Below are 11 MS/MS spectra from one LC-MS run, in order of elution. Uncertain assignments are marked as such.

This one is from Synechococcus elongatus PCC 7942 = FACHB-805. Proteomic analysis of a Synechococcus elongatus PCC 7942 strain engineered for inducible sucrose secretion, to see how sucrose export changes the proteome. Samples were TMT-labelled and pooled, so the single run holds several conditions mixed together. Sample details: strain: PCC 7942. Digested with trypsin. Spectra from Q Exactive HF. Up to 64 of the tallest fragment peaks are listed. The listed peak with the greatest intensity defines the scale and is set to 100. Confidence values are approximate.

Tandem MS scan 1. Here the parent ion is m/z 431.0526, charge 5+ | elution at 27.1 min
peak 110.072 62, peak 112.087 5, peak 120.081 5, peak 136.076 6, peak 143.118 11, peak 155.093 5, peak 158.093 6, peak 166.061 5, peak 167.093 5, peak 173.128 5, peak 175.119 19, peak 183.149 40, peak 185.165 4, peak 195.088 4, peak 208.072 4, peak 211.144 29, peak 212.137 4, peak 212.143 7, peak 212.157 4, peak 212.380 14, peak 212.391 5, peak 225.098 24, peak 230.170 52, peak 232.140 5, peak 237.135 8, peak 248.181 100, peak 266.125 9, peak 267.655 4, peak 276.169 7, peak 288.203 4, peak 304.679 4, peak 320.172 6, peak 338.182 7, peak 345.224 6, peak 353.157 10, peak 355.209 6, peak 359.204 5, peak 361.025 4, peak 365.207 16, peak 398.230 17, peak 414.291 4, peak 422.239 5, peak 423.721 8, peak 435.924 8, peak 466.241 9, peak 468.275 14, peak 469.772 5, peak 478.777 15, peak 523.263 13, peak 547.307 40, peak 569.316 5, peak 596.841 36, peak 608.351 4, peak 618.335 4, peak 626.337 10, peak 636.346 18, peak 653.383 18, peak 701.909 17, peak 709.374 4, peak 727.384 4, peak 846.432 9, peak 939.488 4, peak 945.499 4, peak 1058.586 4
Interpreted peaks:
y1 +R 175.119
y8^2 608.351
b2 +[+229.1629]-HT 468.275
y1-NH3 158.093
immonium H 110.072
immonium R-NH3 112.087
intact tag 230.170
Rank 1: [+229.1629]-HTLNQIDSVK[+229.1629]VWPR
How sure: 0.40
Alternatives: nothing close

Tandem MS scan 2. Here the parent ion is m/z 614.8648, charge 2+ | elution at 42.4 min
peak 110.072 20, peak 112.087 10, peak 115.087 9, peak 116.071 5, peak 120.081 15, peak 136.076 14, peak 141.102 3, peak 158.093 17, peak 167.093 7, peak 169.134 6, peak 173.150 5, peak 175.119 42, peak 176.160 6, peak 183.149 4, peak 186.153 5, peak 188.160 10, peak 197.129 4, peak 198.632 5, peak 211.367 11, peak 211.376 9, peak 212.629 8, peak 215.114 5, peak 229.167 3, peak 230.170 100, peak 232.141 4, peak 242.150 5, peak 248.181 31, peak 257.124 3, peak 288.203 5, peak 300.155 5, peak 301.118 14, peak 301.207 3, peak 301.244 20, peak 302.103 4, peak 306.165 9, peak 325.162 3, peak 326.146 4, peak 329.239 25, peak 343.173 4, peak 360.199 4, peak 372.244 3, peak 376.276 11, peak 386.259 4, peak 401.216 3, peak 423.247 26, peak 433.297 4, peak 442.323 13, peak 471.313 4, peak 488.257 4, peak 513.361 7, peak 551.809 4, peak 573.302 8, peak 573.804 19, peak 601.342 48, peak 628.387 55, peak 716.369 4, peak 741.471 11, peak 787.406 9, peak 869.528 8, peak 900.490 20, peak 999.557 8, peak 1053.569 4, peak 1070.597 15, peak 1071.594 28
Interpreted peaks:
y1 +R 175.119
y2 +G 232.141
y3 +Q 360.199
y4 +Q 488.257
y5 +I 601.342
y6 +D 716.369
y7 +A 787.406
y8 +L 900.490
b1 +[+229.1629]-V 329.239
b2 +L 442.323
b3 +A 513.361
b4 +D 628.387
b5 +I 741.471
b6 +Q 869.528
y1-NH3 158.093
y2-NH3 215.114
y3-NH3 343.173
a1 301.244
internal-LAD 300.155
immonium R-NH3 112.087
intact tag 230.170
Rank 1: [+229.1629]-VLADIQQGR
How sure: 0.99
Alternatives: nothing close
Chemical formula: C50[13C]4H94N15[15N]O16 | Precursor mass error: +1.0 ppm | Intensity explained: 53% | Residues the ladder does not order: none

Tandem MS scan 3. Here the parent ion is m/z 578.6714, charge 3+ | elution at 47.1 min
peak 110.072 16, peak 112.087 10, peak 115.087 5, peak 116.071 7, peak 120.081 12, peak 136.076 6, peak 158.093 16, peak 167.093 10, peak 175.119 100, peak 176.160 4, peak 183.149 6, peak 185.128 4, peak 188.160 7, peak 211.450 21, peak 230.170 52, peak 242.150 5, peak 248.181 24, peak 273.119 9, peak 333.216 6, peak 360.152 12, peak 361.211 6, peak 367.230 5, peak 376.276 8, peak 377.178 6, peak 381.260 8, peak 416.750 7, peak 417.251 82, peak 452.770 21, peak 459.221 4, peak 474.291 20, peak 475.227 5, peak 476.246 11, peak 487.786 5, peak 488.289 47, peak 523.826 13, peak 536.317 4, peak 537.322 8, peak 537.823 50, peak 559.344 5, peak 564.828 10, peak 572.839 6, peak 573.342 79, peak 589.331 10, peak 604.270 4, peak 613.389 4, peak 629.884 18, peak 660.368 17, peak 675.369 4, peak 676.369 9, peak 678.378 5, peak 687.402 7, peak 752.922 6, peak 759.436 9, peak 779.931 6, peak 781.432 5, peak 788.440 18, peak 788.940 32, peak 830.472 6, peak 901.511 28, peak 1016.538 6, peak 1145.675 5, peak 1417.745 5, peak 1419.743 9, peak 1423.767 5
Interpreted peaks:
y1 +R 175.119
y3 +SD 377.178
y4 +V 476.246
y5 +I 589.331
y6 +A 660.368
y7 +V 759.436
y8 +A 830.472
y9 +A 901.511
y10 +D 1016.538
y11^2 +K[+229.1629] 687.402
b1 +[+229.1629]-M 361.211
b3^2 +K[+229.1629]D 417.251
b4^2 +A 452.770
b5^2 +A 488.289
b6^2 +V 537.823
b7 +A 1145.675
b7^2 573.342
b8^2 +I 629.884
y1-NH3 158.093
y2-NH3 273.119
y3-NH3 360.152
y4-NH3 459.221
b7-NH3^2 564.828
a1 333.216
internal-AI 185.128
internal-AAV 242.150
immonium R-NH3 112.087
intact tag 230.170
Rank 1: [+229.1629]-MK[+229.1629]DAAVAIVSDR
How sure: 0.99
Alternatives: nothing close
Chemical formula: C69[13C]8H134N18[15N]2O22S | Precursor mass error: +0.7 ppm | Intensity explained: 66% | Residues the ladder does not order: S10-D11

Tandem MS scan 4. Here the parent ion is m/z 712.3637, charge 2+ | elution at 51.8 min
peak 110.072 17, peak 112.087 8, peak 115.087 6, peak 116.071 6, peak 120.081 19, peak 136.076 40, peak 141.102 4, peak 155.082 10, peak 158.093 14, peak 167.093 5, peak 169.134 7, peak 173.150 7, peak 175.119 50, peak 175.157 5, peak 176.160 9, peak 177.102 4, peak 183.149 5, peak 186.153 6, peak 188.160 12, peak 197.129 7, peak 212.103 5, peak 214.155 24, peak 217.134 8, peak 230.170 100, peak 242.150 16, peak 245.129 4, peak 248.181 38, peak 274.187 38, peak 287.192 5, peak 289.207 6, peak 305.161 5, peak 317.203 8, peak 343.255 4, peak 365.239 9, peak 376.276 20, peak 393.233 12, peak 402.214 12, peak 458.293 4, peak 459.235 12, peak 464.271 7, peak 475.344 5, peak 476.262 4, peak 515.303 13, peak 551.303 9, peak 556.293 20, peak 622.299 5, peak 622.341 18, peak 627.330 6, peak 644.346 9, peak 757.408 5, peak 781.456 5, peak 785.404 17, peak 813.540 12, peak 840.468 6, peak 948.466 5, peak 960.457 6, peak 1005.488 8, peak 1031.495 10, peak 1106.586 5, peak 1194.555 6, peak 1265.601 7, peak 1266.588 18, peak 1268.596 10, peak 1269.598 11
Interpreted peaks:
y1 +R 175.119
y4 +GPF 476.262
y8 960.457
y9 +A 1031.495
b1 +[+229.1629]-Y 393.233
b2 +A 464.271
b3 +S 551.303
b4 +A 622.341
b5 +Y 785.404
b6 +Y 948.466
b7 +G 1005.488
y1-NH3 158.093
y2-NH3 305.161
y3-NH3 402.214
y4-NH3 459.235
y5-NH3 622.299
a1 365.239
a5 757.408
immonium R-NH3 112.087
immonium F 120.081
immonium Y 136.076
intact tag 230.170
Rank 1: [+229.1629]-YASAYYGPFR
How sure: 0.99
Alternatives: nothing close
Chemical formula: C66[13C]4H95N14[15N]O17 | Precursor mass error: -0.5 ppm | Intensity explained: 47% | Residues the ladder does not order: P8-F9
Apparently also in the isolation window: [+229.1629]-GIDEPVVPDVR (2+, m/z 712.90): y2 274.187, b3 515.303, b4 644.346, y7 781.456, b6 840.468

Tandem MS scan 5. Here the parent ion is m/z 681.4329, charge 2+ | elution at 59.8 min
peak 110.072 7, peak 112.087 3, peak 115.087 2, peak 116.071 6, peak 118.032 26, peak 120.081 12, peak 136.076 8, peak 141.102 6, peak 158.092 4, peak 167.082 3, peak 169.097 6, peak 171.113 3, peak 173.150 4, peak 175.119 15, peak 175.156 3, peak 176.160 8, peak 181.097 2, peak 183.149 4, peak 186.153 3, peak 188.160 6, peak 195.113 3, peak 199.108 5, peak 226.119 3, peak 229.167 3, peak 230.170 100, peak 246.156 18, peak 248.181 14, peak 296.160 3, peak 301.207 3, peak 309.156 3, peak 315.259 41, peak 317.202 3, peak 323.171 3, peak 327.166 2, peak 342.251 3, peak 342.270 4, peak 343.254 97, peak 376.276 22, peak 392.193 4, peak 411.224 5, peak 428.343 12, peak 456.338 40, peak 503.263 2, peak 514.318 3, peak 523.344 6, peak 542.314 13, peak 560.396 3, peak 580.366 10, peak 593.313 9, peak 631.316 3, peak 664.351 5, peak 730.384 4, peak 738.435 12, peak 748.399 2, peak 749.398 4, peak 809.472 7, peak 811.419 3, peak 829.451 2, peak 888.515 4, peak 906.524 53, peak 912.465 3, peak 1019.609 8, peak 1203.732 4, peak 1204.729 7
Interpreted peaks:
y1 +K[+229.1629] 376.276
y2 +F 523.344
y3 +G 580.366
y5 +GT 738.435
y6 +A 809.472
y7 +P 906.524
y8 +I 1019.609
b1 +[+229.1629]-L 343.254
b2 +I 456.338
y7-H2O 888.515
a1 315.259
a2 428.343
internal-PA-CO 141.102
internal-PA 169.097
internal-PAG 226.119
internal-PAGT 327.166
immonium F 120.081
intact tag 230.170
Rank 1: [+229.1629]-LIPAGTGFK[+229.1629]
How sure: 0.99
Alternatives: nothing close
Chemical formula: C59[13C]8H110N12[15N]2O15 | Precursor mass error: +2.1 ppm | Intensity explained: 64% | Residues the ladder does not order: G5-T6

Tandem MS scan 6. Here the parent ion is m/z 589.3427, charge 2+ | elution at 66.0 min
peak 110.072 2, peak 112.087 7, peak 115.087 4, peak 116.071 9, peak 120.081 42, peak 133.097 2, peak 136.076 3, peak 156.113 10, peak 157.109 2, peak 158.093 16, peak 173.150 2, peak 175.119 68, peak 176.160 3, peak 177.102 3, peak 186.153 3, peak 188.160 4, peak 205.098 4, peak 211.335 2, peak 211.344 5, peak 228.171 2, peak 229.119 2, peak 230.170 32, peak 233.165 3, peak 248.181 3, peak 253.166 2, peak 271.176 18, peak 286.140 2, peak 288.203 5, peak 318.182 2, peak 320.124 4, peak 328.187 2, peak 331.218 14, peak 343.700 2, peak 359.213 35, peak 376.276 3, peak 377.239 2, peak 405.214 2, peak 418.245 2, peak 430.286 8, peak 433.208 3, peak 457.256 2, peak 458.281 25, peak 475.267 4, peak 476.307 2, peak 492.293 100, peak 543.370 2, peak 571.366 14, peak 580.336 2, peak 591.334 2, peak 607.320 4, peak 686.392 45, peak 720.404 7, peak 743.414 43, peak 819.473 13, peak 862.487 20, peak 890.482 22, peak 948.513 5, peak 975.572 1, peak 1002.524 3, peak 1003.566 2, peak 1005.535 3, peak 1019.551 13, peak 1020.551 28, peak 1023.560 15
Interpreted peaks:
y1 +R 175.119
y2 +L 288.203
y4 +GF 492.293
y5 +D 607.320
y6 +L 720.404
y7 +V 819.473
b1 +[+229.1629]-E 359.213
b2 +V 458.281
b3 +L 571.366
b4 +D 686.392
b5 +G 743.414
b6 +F 890.482
b7 +L 1003.566
y1-H2O 157.109
y1-NH3 158.093
y2-NH3 271.176
y3-NH3 418.245
y4-NH3 475.267
a1 331.218
a2 430.286
a3 543.370
a6 862.487
a7 975.572
parent-H2O^2 580.336
internal-GF-CO 177.102
internal-GF 205.098
internal-LD 229.119
internal-LDG 286.140
internal-GFL 318.182
internal-DGF 320.124
internal-VLD 328.187
internal-LDGF 433.208
immonium R-NH3 112.087
immonium F 120.081
intact tag 230.170
Rank 1: [+229.1629]-EVLDGFLR
How sure: 0.99
Alternatives: nothing close
Chemical formula: C51[13C]4H89N12[15N]O15 | Precursor mass error: +0.2 ppm | Intensity explained: 80% | Residues the ladder does not order: none

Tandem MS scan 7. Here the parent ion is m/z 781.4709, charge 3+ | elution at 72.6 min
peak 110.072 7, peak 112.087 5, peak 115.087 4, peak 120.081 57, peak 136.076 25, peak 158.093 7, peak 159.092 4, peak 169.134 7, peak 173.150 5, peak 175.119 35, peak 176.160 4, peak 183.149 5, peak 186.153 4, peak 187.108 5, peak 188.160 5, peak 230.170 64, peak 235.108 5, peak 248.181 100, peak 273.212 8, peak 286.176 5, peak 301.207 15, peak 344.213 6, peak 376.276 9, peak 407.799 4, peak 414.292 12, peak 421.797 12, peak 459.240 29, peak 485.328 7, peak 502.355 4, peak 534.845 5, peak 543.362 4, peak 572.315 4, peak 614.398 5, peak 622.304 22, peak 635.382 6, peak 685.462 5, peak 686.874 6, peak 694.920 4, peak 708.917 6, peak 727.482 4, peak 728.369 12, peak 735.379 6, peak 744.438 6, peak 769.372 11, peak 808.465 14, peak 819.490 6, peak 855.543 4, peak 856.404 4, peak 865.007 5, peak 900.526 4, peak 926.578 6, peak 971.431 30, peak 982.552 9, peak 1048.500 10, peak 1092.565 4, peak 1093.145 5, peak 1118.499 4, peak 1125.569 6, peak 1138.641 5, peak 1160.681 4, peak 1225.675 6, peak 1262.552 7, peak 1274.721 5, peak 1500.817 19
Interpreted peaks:
y1 +R 175.119
y5 543.362
y6 +A 614.398
y7 +L 727.482
y8 +Q 855.543
y9 +A 926.578
y11 +SF 1160.681
y12 +N 1274.721
y14 +PE 1500.817
b1 +[+229.1629]-A 301.207
b2 +I 414.292
b3 +A 485.328
b4^2 +K[+229.1629] 421.797
b6^2 +PE 534.845
b8^2 +NS 635.382
b9^2 +F 708.917
b10^2 +A 744.438
b11^2 +Q 808.465
b12^2 +L 865.007
b13^2 +A 900.526
y1-NH3 158.093
a1 273.212
immonium R-NH3 112.087
immonium F 120.081
intact tag 230.170
Rank 1: [+229.1629]-AIAK[+229.1629]PENSFAQLAAVVVR
How sure: 0.99
Alternatives: nothing close
Chemical formula: C101[13C]8H182N26[15N]2O28 | Precursor mass error: +0.9 ppm | Intensity explained: 44% | Residues the ladder does not order: P5-E6, A14-V17

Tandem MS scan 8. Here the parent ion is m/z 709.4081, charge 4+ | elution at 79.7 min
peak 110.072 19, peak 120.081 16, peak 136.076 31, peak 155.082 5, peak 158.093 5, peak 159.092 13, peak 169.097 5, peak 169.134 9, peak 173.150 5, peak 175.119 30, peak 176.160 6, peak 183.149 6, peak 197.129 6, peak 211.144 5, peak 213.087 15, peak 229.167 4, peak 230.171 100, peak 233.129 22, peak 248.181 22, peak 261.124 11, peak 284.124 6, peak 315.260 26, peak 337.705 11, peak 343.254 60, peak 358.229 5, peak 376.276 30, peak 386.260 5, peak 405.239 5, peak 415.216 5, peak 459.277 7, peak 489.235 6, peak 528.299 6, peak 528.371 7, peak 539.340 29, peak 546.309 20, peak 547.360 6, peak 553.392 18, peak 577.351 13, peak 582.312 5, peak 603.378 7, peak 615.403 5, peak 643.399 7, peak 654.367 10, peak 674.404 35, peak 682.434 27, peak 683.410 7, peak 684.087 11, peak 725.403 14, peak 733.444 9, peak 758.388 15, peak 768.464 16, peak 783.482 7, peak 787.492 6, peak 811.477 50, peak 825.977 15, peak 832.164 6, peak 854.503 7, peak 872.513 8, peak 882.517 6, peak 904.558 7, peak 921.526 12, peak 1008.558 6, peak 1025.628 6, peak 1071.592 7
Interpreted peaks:
y1 +K[+229.1629] 376.276
y2 +Y 539.340
y3 +D 654.367
y4 +A 725.403
y6 +PV 921.526
y7 +S 1008.558
y8^2 +K[+229.1629] 683.410
y10^2 +GL 768.464
y11^2 +D 825.977
y12^2 +L 882.517
b1 +[+229.1629]-L 343.254
b3 +PL 553.392
b4 +E 682.434
b5 +E 811.477
b7 +PY 1071.592
y8-H2O^2 674.404
a1 315.260
a5 783.482
internal-PV-CO 169.134
internal-PL-CO 183.149
internal-PV 197.129
internal-PL 211.144
internal-PY-CO 233.129
internal-PY 261.124
internal-PYLD 489.235
internal-GLK[+229.1629] 528.371
internal-GLK[+229.1629]S 615.403
internal-DGLK[+229.1629] 643.399
immonium Y 136.076
intact tag 230.171
Rank 1: [+229.1629]-LPLEEPYLDGLK[+229.1629]SPVADYK[+229.1629]
How sure: 0.99
Alternatives: nothing close
Chemical formula: C124[13C]12H215N24[15N]3O37 | Precursor mass error: -1.9 ppm | Intensity explained: 65% | Residues the ladder does not order: P2-L3, P6-Y7, G10-L11, P14-V15

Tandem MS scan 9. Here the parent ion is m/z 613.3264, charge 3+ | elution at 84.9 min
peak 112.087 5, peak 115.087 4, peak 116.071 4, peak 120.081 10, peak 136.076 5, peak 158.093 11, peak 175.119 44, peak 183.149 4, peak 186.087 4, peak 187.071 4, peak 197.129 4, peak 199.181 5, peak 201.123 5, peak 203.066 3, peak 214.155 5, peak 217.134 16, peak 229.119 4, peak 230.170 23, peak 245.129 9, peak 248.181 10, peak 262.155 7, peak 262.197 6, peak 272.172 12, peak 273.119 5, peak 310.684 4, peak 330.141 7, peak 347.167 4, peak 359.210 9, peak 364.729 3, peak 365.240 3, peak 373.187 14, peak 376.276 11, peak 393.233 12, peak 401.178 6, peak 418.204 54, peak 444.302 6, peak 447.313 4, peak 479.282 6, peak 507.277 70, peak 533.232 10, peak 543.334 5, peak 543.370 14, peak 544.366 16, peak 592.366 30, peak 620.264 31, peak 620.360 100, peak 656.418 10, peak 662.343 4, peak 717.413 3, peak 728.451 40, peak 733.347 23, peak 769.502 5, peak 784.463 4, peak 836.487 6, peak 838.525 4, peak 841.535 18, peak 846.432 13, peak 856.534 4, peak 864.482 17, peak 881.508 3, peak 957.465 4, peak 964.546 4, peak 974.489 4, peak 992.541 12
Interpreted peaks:
y1 +R 175.119
y3 +GD 347.167
y4 +A 418.204
y5 +D 533.232
y6 +S 620.264
y7 +L 733.347
y8 +L 846.432
y9 +Q 974.489
b1 +[+229.1629]-Y 393.233
b2 +N 507.277
b3 +L 620.360
b4 +P 717.413
b5 +F 864.482
b6 +Q 992.541
y1-NH3 158.093
y2-NH3 273.119
y3-NH3 330.141
y4-NH3 401.178
y9-NH3 957.465
a1 365.240
a2 479.282
a3 592.366
a5 836.487
a6 964.546
internal-DA 187.071
internal-LS 201.123
internal-SD 203.066
internal-PF-CO 217.134
internal-PF 245.129
internal-PFQ 373.187
immonium R-NH3 112.087
immonium F 120.081
immonium Y 136.076
intact tag 230.170
Rank 1: [+229.1629]-YNLPFQLLSDAGDR
How sure: 0.99
Alternatives: nothing close
Chemical formula: C80[13C]4H129N20[15N]O25 | Precursor mass error: +0.0 ppm | Intensity explained: 71% | Residues the ladder does not order: G12-D13

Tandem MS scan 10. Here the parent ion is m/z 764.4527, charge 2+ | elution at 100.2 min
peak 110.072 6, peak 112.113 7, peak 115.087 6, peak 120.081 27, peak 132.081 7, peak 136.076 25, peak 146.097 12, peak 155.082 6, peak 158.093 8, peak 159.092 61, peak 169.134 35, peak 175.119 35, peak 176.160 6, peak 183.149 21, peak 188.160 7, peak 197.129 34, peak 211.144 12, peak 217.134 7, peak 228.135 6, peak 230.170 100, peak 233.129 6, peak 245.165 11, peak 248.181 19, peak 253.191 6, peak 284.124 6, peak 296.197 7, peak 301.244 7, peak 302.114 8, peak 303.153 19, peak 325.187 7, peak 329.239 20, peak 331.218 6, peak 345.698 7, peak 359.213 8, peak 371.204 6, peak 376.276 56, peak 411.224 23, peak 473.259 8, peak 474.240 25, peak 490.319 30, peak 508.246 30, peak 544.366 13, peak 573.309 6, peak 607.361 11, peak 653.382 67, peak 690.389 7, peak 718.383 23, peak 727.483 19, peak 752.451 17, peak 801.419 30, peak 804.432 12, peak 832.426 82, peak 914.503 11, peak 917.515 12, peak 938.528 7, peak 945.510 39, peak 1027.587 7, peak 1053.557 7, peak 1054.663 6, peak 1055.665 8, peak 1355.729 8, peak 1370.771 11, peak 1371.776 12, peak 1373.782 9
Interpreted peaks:
y1 +R 175.119
y6 727.483
y9 +VLD 1054.663
b1 +[+229.1629]-E 359.213
b2 +D 474.240
b3 +V 573.309
b5 +LD 801.419
b6 +I 914.503
b7 +L 1027.587
y1-NH3 158.093
y3-NH3 371.204
a1 331.218
intact tag 230.170
y9+i 1055.665
Rank 1: [+229.1629]-EDVLDILLNVR
How sure: 0.90
Alternatives: nothing close
Chemical formula: C65[13C]4H119N16[15N]O21 | Precursor mass error: +2.5 ppm | Intensity explained: 24% | Residues the ladder does not order: L4-D5, L8-V10

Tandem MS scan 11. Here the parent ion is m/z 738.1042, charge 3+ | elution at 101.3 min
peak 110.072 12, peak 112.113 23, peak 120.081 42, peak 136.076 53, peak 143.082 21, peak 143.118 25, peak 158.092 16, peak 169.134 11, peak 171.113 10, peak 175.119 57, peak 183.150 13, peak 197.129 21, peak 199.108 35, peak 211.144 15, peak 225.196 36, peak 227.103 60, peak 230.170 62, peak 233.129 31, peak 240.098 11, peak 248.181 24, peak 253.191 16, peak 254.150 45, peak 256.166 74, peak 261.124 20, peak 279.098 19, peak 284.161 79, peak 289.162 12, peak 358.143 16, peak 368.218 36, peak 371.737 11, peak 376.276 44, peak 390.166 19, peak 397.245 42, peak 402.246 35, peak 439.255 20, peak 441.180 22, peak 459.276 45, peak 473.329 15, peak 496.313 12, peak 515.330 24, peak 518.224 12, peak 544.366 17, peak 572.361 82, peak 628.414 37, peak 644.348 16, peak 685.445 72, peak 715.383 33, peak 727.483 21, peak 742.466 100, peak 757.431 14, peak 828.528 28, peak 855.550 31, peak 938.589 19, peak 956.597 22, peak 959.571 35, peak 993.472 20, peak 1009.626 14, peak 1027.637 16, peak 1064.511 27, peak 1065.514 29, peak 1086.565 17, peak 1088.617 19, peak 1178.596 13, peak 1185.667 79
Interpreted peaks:
y1 +R 175.119
y4 +GGL 402.246
y5 +I 515.330
y6 +L 628.414
y7 +V 727.483
y8 +T 828.528
y9 +M 959.571
y10 +E 1088.617
y11 +P 1185.667
b2 +[+229.1629]-TQ 459.276
b3 +L 572.361
b4 +L 685.445
b5 +G 742.466
b6 +L 855.550
b7 +T 956.597
b8 +A 1027.637
y1-NH3 158.092
b7-H2O 938.589
b8-H2O 1009.626
a3 544.366
internal-PEM 358.143
intact tag 230.170
Rank 1: [+229.1629]-TQLLGLTAPEMTVLIGGLR
How sure: 0.99
Alternatives: nothing close
Chemical formula: C96[13C]4H175N24[15N]O28S | Precursor mass error: +2.0 ppm | Intensity explained: 43% | Residues the ladder does not order: T1-Q2, G16-L18